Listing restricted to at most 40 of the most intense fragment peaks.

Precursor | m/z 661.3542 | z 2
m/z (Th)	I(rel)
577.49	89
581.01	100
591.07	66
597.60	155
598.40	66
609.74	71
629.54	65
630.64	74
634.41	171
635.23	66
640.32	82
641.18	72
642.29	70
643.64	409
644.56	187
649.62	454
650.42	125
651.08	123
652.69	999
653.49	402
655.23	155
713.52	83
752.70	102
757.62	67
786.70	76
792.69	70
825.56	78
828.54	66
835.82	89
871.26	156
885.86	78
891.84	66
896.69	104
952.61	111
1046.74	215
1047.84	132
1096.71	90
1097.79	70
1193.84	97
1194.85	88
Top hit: KPTVALFSSDEK (prob. 98%)
Chemical formula: C59H96N14O20
Precursor error: +1.0 ppm
Backbone bonds with an ion: 6 of 11
Measured neutral mass: 1320.694 Da
Residues whose order the peaks leave open: T3-V4, L6-F7, S8-D10, E11-K12
Assigned peaks:
652.69 → precursor-H2O^2
1046.74 → b10
597.60 → y11^2
1047.84 → b10 13C
896.69 → y8
1193.84 → y11
1096.71 → y10
1194.85 → y11 13C
825.56 → y7
1097.79 → y10 13C
757.62 → b7

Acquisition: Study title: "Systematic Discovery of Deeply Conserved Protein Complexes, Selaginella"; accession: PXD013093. The sample was taken from Selaginella moellendorffii. Proteolysis was carried out with trypsin. The instrument in this experiment was Orbitrap Fusion Lumos. MS2 resolution: low (0.5 m/z tolerance).